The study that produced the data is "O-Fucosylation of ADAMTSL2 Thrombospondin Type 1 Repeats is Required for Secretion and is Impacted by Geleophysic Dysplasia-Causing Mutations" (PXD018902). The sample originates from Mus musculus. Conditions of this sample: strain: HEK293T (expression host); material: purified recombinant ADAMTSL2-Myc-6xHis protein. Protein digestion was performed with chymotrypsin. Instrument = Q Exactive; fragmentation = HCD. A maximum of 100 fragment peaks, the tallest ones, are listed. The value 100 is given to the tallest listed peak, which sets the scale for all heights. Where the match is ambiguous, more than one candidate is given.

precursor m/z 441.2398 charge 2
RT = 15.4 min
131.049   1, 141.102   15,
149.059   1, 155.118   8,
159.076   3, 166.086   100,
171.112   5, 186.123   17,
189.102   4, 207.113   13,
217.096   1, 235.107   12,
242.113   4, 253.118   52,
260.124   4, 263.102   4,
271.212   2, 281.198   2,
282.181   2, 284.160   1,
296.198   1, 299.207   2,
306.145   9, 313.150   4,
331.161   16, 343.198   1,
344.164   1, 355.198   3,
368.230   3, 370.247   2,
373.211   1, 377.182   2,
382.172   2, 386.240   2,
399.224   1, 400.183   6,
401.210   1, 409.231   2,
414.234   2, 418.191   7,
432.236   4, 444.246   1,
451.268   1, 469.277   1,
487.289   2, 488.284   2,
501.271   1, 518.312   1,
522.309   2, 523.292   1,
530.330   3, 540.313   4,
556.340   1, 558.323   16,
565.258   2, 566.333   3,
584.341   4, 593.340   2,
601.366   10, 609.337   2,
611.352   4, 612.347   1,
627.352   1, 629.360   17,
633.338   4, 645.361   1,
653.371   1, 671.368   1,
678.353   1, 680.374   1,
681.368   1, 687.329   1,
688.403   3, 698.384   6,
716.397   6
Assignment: (cam)-KLSTAASF
Reliability: tentative, 55%
Other contenders: K(cam)LSTAASF [doubtful, 35%]
The peaks do not settle the modification site.
Protein: Chymotrypsinogen A (P00766)
Protein's organism: Bos taurus
Measured neutral mass: 880.465 Da
Ions assigned (first sequence):
y1 166.086
y2 253.118
b6 629.360
b1 186.123
internal STAA 331.161
b5 558.323
y2-18 235.107
a6 601.366
y3-18 306.145
b7 716.397
b7-18 698.384
internal STA-18 242.113
b6-18 611.352
internal STA 260.124
b5-18 540.313
precursor-18^2+ 432.236
a5 530.330
a7 688.403
internal AS 159.076
b3-18 368.230
a2 271.212
b2-17 282.181
b4 487.289
b2-18 281.198
b2 299.207
y6-18 565.258
y4-18 377.182
b3 386.240
internal LSTA 373.211
b4-18 469.277